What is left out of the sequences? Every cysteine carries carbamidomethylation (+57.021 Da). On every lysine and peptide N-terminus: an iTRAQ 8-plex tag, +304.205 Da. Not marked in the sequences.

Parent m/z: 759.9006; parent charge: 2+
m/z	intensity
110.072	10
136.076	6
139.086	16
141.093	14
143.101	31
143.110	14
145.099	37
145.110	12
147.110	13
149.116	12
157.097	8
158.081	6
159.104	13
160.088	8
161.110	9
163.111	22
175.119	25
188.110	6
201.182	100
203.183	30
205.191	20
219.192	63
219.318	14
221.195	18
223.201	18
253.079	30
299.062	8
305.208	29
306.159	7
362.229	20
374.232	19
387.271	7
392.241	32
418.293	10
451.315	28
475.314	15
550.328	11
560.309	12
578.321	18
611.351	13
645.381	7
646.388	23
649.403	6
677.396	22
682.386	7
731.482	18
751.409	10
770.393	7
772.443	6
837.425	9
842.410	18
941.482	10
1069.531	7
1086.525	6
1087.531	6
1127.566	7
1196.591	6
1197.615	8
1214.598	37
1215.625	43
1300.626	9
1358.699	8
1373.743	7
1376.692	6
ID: SWVCACK
How sure: confident, 99%
Modifications: only the fixed ones
Elemental formula: C52[13C]14H107N17[15N]2O17S2
Theoretical neutral mass: 1517.7944 Da
Precursor error: -5.1 ppm
Backbone bonds with an ion: 6 of 6
Taxon: Penaeus vannamei
Order not shown by the fragments: none
Peak assignments: 392.241 b1, 451.315 y1, 550.328 a2, 560.309 b2-H2O, 578.321 b2, 611.351 y2, 649.403 a3, 677.396 b3, 682.386 y3, 837.425 b4, 842.410 y4, 941.482 y5, 1127.566 y6

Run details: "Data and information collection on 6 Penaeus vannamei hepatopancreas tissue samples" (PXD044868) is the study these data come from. The sample was sourced from Penaeus vannamei. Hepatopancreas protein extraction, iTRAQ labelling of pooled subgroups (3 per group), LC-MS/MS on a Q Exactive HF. Sample details: material: hepatopancreas; treatment: white spot syndrome virus infection; time: 12 h post infection. Protease: trypsin. The data come from Q Exactive HF.